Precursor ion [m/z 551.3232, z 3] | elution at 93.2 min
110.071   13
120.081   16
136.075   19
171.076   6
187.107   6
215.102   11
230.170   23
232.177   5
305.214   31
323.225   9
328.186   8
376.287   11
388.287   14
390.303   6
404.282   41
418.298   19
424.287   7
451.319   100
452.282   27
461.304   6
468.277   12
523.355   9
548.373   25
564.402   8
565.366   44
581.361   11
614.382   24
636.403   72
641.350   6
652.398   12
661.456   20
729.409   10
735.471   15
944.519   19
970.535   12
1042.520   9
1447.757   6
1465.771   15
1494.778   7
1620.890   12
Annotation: 451.319 y1 +K[+304.2071], 614.382 y2 +Y, 729.409 y3 +D, 452.282 b1 +[+304.2071]-F, 565.366 b2 +L, 636.403 b3 +A, 735.471 b4 +V, 424.287 a1, 187.107 int. VS, 120.081 immonium F, 136.075 immonium Y, 305.214 cleaved tag
Likeliest peptide: [+304.2071]-FLAVSTDYK[+304.2071]
ID confidence: confident, 99%
Backbone bonds with an ion: 7 of 8
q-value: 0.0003
Organism: Mus musculus
Stretches of unproven order: S5-T6

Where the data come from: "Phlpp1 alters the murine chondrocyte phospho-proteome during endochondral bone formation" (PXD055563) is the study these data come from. Sample organism: Mus musculus. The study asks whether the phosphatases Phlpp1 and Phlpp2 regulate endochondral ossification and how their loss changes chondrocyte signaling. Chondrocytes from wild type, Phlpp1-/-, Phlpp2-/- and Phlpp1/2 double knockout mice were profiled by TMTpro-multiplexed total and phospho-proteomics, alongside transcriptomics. Sample details: material: chondrocytes; extract: total protein (unenriched); fraction: 06. Digest: trypsin. The mass spectrometer was Orbitrap Fusion Lumos.